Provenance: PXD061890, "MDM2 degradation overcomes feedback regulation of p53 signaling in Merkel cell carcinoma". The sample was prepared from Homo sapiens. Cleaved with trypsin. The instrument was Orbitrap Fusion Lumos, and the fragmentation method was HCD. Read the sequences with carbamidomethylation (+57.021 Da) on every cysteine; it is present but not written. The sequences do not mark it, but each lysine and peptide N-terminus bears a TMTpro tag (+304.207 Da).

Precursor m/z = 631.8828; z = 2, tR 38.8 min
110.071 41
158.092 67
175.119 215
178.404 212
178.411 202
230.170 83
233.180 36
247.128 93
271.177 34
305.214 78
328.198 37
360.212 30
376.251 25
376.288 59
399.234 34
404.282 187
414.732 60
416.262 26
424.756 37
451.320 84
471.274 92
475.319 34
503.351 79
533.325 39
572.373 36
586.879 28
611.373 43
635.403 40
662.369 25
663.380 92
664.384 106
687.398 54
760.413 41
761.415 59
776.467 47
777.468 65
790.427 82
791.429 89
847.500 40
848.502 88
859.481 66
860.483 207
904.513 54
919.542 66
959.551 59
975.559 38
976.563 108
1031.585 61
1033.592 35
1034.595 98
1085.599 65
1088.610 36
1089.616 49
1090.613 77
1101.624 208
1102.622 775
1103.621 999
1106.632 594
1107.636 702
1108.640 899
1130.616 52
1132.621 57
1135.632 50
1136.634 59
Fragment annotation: 158.092 is y1-NH3; 175.119 is y1; 271.177 is y2-NH3; 305.214 is cleaved tag; 328.198 is y3-NH3; 376.288 is a1; 399.234 is y4-NH3; 404.282 is b1; 416.262 is y4; 503.351 is b2; 663.380 is b3; 760.413 is y7; 776.467 is b4; 847.500 is b5; 859.481 is y8; 975.559 is b7
Candidate sequences:
  VVCIAAGLR	90%
Mods: only the fixed ones; Calculated monoisotopic mass: 1261.7501 Da; Precursor mass error: +0.7 ppm; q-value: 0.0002; Protein's organism: Homo sapiens; Precursor neutral mass: 1261.751 Da; Order not shown by the fragments: A6-G7